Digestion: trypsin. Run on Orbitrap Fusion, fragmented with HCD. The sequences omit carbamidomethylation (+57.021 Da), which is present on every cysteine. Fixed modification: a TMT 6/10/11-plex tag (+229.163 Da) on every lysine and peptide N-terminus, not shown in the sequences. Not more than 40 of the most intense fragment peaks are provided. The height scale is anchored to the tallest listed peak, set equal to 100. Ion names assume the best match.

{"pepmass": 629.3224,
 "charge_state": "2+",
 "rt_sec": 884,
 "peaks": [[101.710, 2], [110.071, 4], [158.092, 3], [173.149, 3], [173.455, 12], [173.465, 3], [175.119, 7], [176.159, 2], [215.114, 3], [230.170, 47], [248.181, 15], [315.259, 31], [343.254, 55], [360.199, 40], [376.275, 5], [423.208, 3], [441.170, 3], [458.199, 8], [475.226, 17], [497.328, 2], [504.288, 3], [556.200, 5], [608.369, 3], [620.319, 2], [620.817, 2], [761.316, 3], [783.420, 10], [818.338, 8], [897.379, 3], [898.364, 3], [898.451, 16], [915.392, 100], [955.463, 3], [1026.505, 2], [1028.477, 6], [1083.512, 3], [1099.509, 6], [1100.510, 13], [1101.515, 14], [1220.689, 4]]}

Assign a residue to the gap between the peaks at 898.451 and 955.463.
Here the gap is 57.012, a match for glycine (G) with its residue mass of 57.021.

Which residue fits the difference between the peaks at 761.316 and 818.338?
Delta = 57.022; match: glycine (G) (residue mass 57.021).

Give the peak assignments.
* 175.119 = y1
* 360.199 = y4
* 475.226 = y5
* 761.316 = y9
* 818.338 = y10
* 915.392 = y11
* 458.199 = y11(2+)
* 343.254 = b1
* 497.328 = b3
* 783.420 = b7
* 898.451 = b8
* 955.463 = b9
* 1026.505 = b10
* 158.092 = y1-NH3
* 215.114 = y2-NH3
* 897.379 = y11-H2O
* 898.364 = y11-NH3
* 315.259 = a1
* 620.319 = parent-H2O(2+)
* 441.170 = internal PGGGGD
* 230.170 = tag ion
* 620.817 = parent-H2O(2+) 13C

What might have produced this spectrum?
LPGGGGDDGAGR (confidence 99%)

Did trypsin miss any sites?
Missed cleavages: none.